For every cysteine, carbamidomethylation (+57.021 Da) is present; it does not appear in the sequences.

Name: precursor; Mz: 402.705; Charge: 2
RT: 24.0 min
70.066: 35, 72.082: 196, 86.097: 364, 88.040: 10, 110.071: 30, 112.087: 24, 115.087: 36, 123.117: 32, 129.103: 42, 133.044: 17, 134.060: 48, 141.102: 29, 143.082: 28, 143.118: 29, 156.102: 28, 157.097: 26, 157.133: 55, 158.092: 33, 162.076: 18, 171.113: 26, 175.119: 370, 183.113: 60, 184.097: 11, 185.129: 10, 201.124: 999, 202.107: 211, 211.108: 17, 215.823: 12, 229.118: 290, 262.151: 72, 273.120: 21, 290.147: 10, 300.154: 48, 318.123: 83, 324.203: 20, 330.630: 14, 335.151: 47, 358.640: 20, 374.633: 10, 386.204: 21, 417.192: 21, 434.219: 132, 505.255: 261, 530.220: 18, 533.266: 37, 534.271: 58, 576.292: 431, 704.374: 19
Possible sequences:
1) DLAAVCR | very high
Explained intensity: 80%; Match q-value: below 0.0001; From protein: Bifunctional protein FolD 2 (folD2, Q0RI14); Organism: Frankia alni; Order not fixed by the main ion series: D1-L2
Interpreted peaks:
- y1, 175.119
- y2, 335.151
- y3, 434.219
- y4, 505.255
- y5, 576.292
- b2, 229.118
- b3, 300.154
- y1-NH3, 158.092
- y2-NH3, 318.123
- y3-NH3, 417.192
- b2-H2O, 211.108
- a1, 88.040
- a2, 201.124
- internal-AA-CO, 115.087
- internal-AA, 143.082
- internal-AV-CO, 143.118
- internal-LA-CO, 157.133
- internal-AV, 171.113
- internal-LA, 185.129
- V immonium, 72.082
- L/I immonium, 86.097
- R-NH3 immonium, 112.087
- C(cam) immonium, 133.044

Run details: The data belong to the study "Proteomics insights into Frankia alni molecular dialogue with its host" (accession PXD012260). Sample from Frankia alni ACN14a. Experimental condition: strain: ACN14a. The protease used was trypsin. Note that the instrument was Q Exactive.